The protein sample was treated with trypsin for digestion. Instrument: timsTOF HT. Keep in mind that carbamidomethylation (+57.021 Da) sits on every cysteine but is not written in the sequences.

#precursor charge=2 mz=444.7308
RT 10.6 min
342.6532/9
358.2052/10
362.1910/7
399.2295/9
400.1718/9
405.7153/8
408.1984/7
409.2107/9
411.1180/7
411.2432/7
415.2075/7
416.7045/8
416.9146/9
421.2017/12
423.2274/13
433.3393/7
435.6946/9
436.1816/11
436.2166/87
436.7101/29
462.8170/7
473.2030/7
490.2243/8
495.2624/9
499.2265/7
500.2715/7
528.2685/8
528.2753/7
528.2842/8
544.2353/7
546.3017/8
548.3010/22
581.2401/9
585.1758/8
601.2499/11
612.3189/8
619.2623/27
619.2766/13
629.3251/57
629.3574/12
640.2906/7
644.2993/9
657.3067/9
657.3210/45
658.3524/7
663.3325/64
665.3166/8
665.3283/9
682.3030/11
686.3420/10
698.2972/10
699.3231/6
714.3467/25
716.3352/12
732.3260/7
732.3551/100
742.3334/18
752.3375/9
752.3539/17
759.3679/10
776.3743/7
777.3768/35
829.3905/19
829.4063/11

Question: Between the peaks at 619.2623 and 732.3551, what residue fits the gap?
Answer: A residue mass of 113.0841, that of leucine or isoleucine (L/I), matches the observed gap of 113.0928.

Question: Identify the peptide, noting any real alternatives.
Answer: RIEEEGR - almost certain, 99%

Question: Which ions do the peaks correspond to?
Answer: {"b3": 399.2295, "precursor-NH3²⁺": 436.2166, "y4-NH3": 473.2030, "y4": 490.2243, "b4": 528.2753, "y5-H2O": 601.2499, "y5": 619.2623, "a5": 629.3251, "b5-NH3": 640.2906, "b5": 657.3210, "a6": 686.3420, "b6": 714.3467, "y6": 732.3551}

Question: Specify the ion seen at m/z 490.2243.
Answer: The signal at m/z 490.2243 corresponds to y4, namely the last 4 residues (EEGR), charge 1+.